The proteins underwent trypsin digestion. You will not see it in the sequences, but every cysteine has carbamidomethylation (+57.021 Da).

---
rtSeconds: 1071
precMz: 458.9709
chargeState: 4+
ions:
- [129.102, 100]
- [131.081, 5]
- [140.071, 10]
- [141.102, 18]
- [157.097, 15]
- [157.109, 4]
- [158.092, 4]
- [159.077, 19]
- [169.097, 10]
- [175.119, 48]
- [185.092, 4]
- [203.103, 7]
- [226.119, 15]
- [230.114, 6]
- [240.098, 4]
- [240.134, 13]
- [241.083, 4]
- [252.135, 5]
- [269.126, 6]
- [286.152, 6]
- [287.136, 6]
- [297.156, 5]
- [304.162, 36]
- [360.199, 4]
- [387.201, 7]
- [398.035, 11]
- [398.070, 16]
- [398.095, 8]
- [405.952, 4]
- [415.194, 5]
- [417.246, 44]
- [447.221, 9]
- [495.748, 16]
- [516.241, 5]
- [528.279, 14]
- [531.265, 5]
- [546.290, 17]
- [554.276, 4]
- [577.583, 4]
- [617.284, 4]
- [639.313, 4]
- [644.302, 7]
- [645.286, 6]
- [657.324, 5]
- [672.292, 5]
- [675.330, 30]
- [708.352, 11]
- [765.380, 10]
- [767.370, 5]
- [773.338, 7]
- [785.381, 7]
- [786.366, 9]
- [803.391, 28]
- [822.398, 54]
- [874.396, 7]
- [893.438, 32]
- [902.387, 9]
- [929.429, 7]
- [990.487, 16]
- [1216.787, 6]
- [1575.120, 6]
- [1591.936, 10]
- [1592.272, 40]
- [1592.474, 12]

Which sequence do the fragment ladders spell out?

Precursor: m/z 458.9709; charge: 4+; neutral mass: 1831.854 Da.

y series, C-terminal residue first, counted from water plus a proton (19.018):
y1 175.119: +156.101 = R
y2 304.162: +129.043 = E
y3 417.246: +113.084 = L/I
y4 546.290: +129.044 = E
y5 675.330: +129.040 = E
y6 803.391: +128.061 = Q
Last y ion to MH+: 1029.47 = a gap, not read here

b series from the N-terminal end, starting value H+ (1.007):
b ion 387.201: +386.194 = a gap, not read here
b ion 516.241: +129.040 = E
b ion 645.286: +129.045 = E
b ion 773.338: +128.052 = Q
b ion 902.387: +129.049 = E

Joining the ladders at b 902.387 and y 803.391: 128.09 = K

So far the sequence reads [386.194]EEQEKQEELER, with masses in place of the unread parts. Read L as L or I.

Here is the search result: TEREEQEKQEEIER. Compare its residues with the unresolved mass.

386.194: TER, 386.191 by calculation
Whole peptide: calculated 1831.855 Da, measured 1831.854.

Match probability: 0.99
Explained peaks: 175.12 = y1; 417.25 = y3; 304.16 = y2; 675.33 = y5; 803.39 = y6; 546.29 = y4; 528.28 = y4-H2O; 786.37 = y6-NH3; 902.39 = b7; 874.40 = a7; 203.10 = a2; 773.34 = b6; 387.20 = b3; 644.30 = b10++; 785.38 = y6-H2O; 286.15 = y2-H2O; 287.14 = y2-NH3; 645.29 = b5; 657.32 = y5-H2O; 516.24 = b4; 415.19 = ERE internal; 157.11 = y1-H2O; 158.09 = y1-NH3